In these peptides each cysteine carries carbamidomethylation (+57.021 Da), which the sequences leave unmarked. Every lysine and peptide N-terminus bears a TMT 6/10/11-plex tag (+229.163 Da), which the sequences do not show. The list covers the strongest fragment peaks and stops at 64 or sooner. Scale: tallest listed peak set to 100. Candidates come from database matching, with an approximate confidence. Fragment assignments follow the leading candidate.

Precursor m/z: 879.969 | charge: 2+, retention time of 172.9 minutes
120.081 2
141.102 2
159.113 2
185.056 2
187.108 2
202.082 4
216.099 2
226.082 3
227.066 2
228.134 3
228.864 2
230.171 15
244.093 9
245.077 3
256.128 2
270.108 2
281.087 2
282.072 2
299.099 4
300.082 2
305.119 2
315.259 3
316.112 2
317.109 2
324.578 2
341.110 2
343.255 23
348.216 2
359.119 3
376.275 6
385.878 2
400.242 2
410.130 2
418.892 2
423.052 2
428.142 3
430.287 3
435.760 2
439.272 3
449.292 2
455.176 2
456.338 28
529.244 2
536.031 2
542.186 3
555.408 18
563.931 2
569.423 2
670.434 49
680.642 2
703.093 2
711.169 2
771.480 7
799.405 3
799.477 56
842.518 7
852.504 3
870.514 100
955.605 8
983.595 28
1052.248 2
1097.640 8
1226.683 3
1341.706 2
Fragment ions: SV-CO internal at 159.11 | SV internal at 187.11 | NS internal at 202.08 | NE-CO internal at 216.10 | NE-H2O internal at 226.08 | DE-H2O internal at 227.07 | IN internal at 228.13 | whole tag at 230.17 | NE internal at 244.09 | DE internal at 245.08 | DNS-H2O internal at 299.10 | a1 at 315.26 | DEA internal at 316.11 | DNS internal at 317.11 | NED-H2O internal at 341.11 | b1 at 343.26 | NED internal at 359.12 | b2 at 456.34 | b3 at 555.41 | b4 at 670.43 | a5 at 771.48 | b5 at 799.48 | a6 at 842.52 | b6-H2O at 852.50 | b6 at 870.51 | a7 at 955.61 | b7 at 983.60 | b8 at 1097.64 | b9 at 1226.68 | b10 at 1341.71
Rank 1: LIVDEAINEDNSVV [confident]
Chemical formula: C73[13C]4H128N17[15N]O28
Calculated mass: 1757.9250 Da
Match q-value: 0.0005
Source protein: Transitional endoplasmic reticulum ATPase (VCP, P55072)
Taxon: Homo sapiens

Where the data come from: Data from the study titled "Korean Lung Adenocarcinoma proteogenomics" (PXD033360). Taxonomy: Homo sapiens. The sample: material: lung tissue; clinical group: never-smoker lung adenocarcinoma without EGFR or ALK alteration; extract: tryptic peptides, high-pH reversed-phase fraction, global proteome; fraction: 21. The proteins were cleaved with trypsin. The spectra come from Q Exactive, and fragmentation was by HCD.